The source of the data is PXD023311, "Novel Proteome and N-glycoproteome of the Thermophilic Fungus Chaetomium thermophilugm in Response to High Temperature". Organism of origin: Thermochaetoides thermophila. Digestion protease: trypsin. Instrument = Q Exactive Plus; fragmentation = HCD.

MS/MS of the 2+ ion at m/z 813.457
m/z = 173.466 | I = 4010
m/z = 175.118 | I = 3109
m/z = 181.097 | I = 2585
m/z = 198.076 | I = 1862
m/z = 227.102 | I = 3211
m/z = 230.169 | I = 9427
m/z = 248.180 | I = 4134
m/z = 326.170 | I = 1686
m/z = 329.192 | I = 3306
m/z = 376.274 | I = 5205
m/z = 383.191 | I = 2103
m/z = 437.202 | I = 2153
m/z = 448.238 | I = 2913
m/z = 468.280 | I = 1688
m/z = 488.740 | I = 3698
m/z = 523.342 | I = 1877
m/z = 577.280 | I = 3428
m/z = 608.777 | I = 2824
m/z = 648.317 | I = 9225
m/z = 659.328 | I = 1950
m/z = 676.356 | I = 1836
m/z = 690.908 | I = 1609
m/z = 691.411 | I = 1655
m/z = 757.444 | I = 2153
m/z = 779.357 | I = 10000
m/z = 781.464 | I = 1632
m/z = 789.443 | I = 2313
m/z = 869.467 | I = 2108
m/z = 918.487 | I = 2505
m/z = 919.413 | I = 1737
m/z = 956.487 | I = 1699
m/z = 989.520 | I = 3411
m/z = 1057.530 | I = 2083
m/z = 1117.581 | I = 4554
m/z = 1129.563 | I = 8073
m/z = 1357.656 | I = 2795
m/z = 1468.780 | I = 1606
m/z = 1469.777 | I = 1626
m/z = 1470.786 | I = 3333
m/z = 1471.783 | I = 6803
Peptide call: [TMT6plex]-GGGGSGGPISFFK[TMT6plex] (90%)
Mods: a TMT 6/10/11-plex tag on the N-terminus and a TMT 6/10/11-plex tag on K13
Monoisotopic mass: 1624.8979 Da
Cleavages seen: 5 of 12
Protein match: Putative glycerol transporter protein (CTHT_0060740, G0SF43)
Taxon: Chaetomium thermophilum
Observed mass: 1624.899 Da
Residues whose order the peaks leave open: G1-G7, P8-I9
Peak labels: [(230.169, "cleaved tag"), (376.274, "y1"), (523.342, "y2"), (659.328, "b7"), (757.444, "y4"), (869.467, "b9"), (956.487, "b10")]